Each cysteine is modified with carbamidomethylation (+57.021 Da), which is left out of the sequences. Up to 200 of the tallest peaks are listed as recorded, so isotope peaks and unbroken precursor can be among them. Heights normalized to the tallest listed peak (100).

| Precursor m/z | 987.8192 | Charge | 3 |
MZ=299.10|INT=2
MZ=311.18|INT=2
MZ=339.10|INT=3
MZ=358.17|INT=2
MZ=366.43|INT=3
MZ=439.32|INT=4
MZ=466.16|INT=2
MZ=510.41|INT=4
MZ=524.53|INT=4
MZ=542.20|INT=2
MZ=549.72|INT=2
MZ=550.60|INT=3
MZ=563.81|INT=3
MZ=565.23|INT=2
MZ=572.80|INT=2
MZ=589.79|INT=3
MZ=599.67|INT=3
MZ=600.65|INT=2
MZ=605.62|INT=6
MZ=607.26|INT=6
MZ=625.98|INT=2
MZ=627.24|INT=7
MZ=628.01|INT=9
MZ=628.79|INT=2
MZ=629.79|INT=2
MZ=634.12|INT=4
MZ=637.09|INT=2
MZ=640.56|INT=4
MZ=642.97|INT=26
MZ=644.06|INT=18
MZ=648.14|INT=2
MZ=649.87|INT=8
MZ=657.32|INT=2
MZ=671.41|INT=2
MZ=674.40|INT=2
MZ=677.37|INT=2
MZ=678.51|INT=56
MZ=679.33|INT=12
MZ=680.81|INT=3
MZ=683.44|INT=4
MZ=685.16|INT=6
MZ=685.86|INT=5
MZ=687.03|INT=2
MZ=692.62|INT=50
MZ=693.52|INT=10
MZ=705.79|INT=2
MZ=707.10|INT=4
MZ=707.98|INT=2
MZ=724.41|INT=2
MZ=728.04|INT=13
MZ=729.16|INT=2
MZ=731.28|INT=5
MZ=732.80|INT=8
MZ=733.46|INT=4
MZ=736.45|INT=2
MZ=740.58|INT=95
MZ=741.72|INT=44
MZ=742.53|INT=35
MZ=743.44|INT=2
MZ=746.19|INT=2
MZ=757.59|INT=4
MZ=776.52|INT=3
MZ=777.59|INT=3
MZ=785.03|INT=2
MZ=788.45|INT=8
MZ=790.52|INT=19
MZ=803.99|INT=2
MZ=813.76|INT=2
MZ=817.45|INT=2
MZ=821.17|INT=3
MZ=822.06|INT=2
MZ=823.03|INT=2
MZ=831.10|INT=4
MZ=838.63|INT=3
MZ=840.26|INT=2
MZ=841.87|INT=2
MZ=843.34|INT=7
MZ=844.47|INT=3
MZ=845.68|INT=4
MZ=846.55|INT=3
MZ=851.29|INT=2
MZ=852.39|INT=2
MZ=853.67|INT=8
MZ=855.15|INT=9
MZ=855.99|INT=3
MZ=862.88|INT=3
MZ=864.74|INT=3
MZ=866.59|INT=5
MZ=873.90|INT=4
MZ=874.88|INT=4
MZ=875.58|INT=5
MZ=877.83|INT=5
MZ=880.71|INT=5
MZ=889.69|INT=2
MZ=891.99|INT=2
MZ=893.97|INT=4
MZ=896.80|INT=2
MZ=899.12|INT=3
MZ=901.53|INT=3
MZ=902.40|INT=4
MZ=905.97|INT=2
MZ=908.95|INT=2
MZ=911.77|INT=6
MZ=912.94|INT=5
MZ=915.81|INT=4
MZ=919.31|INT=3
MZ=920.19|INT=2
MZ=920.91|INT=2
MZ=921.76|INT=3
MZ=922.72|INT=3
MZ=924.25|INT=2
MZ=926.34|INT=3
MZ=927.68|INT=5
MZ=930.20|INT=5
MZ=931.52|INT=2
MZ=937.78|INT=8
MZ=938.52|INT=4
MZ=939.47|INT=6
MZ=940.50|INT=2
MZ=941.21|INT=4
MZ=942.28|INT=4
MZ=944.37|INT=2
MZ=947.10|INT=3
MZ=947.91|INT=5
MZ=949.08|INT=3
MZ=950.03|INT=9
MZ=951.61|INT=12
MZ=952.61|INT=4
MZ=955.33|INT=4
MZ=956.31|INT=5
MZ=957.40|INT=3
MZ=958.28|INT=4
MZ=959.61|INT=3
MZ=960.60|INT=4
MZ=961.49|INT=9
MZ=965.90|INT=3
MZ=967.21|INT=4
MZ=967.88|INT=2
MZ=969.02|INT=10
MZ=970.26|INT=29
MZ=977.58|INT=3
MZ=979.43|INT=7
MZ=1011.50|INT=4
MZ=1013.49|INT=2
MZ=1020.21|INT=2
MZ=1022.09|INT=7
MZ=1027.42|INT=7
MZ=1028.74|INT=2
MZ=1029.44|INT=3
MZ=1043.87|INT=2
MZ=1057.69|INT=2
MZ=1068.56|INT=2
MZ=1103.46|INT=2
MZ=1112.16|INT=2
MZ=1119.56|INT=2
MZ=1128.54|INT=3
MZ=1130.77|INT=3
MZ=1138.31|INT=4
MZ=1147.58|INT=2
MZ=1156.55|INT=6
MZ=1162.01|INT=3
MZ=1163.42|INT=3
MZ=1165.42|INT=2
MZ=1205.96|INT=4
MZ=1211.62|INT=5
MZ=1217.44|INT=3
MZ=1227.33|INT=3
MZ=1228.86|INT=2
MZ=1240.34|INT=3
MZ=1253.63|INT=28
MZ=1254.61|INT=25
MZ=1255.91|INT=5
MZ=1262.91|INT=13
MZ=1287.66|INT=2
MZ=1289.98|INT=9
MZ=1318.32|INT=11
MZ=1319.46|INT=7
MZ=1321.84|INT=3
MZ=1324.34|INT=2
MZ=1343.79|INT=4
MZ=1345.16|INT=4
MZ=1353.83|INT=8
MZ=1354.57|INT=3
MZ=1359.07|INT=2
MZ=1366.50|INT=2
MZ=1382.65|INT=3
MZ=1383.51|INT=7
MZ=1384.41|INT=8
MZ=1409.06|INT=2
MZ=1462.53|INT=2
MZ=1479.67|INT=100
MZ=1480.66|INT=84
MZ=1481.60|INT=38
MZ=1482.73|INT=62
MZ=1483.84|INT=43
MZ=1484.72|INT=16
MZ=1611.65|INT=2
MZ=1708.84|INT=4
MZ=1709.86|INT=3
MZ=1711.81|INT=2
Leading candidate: AALAGGTTM[Dioxidation]IIDHVVPEPESSLTEAYEK
Certainty: probable
Runners-up: none close
Formula: C128H205N31O47S | Calculated mass: 2960.4325 Da | Intensity explained: 40% | Backbone bonds with an ion: 12 of 27 | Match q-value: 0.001 | Organism: Homo sapiens
Ions assigned:
y3: 439.32
b7: 542.20
b13²⁺: 642.97
b14²⁺: 692.62
b15-H2O²⁺: 732.80
y6 or y13²⁺: 740.58
b17²⁺: 855.15
y9: 1027.42
y10: 1156.55
y11: 1253.63
y11 iso1: 1254.61
y23²⁺: 1289.98
y24²⁺: 1318.32
y25²⁺: 1353.83
y12: 1382.65
y13: 1479.67
y13 iso1: 1480.66
b15: 1482.73
b15 iso1: 1483.84
b17: 1708.84
b17 iso1: 1709.86

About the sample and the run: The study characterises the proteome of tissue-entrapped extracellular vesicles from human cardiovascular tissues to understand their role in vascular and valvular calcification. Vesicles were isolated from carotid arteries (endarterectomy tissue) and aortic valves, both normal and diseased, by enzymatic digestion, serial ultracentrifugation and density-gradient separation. Experimental condition: organism: Homo sapiens; material: aortic valve tissue extracellular vesicles. Proteolytic enzyme: trypsin. Recorded with CID fragmentation (instrument: Orbitrap Fusion Lumos). The fragment scans are low resolution (about ±0.5 m/z).